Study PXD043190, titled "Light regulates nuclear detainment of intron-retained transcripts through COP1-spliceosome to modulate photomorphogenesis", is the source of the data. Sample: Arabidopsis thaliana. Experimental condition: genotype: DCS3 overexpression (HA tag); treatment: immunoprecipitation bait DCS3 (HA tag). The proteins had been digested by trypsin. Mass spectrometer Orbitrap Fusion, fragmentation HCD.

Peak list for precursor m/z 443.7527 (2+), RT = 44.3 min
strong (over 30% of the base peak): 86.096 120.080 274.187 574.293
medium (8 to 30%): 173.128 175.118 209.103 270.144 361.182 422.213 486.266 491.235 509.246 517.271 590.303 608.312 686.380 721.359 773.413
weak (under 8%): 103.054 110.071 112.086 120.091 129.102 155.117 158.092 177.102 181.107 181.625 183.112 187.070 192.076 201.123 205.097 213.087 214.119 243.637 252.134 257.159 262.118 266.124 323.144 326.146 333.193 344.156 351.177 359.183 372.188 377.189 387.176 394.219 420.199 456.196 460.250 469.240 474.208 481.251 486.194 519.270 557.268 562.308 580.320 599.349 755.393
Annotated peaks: 175.118 y1, 274.187 y2, 486.266 y4, 243.637 y4²⁺, 599.349 y5, 686.380 y6, 773.413 y7, 201.123 b2, 158.092 y1-NH3, 257.159 y2-NH3, 372.188 y3-NH3, 469.240 y4-NH3, 183.112 b2-H2O, 270.144 b3-H2O, 173.128 a2, 86.096 immonium L/I, 112.086 immonium R-NH3
ID: LSSLPDVR (prob. 99%)
Modifications: none; Error: -1.3 ppm; Explained intensity: 34%; Source protein: Cysteine desulfurase 1, chloroplastic (NFS2, Q93WX6); Protein positions: 365-372; Species: Arabidopsis thaliana; Neutral mass: 885.491 Da; Order not shown by the fragments: P5-D6
Further peaks fit a co-eluting peptide: AHGGVSVFGGVGER, 3+, precursor 443.56. Ions: 209.103 b2, 266.124 b3, 323.144 b4, 361.182 y3, 422.213 b5, 460.250 y4, 509.246 b6, 517.271 y5, 574.293 y6, 608.312 b7, 721.359 y7